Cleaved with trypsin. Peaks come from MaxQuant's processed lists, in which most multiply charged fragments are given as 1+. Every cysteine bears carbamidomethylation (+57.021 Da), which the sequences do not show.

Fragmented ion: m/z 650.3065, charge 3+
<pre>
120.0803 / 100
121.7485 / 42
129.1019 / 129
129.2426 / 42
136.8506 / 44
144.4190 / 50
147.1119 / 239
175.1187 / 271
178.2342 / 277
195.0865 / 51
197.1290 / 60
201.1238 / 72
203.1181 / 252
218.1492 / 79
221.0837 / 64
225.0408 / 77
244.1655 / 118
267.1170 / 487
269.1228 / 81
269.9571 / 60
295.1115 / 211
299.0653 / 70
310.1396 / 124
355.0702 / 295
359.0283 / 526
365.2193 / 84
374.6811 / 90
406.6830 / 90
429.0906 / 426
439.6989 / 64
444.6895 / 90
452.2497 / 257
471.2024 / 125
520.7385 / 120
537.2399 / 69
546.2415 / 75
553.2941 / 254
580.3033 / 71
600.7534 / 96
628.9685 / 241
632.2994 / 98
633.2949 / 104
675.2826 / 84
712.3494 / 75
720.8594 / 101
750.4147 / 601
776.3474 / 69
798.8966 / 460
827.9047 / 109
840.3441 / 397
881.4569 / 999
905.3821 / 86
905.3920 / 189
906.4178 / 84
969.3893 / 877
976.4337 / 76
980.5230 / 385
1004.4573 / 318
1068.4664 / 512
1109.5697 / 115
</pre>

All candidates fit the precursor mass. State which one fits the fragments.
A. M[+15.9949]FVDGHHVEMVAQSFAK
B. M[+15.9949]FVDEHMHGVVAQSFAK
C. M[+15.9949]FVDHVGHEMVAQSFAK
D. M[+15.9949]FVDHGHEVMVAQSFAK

Which one? D, M[+15.9949]FVDHGHEVMVAQSFAK. Counting the matched b and y ions gives 13 for A, 9 for B, 11 for C and 15 for D.

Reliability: confident, 99%
What each peak is:
- imm F, 120.0803
- y1-H2O, 129.1019
- y1, 147.1119
- int(HG), 195.0865
- y2-NH3, 201.1238
- y2, 218.1492
- a2, 267.1170
- b2, 295.1115
- y3, 365.2193
- y4, 452.2497
- y5, 580.3033
- y13-NH3++, 712.3494
- y13++, 720.8594
- y7, 750.4147
- b7-CH4SO, 776.3474
- y15++, 827.9047
- b7, 840.3441
- y8, 881.4569
- b8-CH4SO, 905.3920
- b8, 969.3893
- y9, 980.5230
- b9-CH4SO, 1004.4573
- b9, 1068.4664
- y10, 1109.5697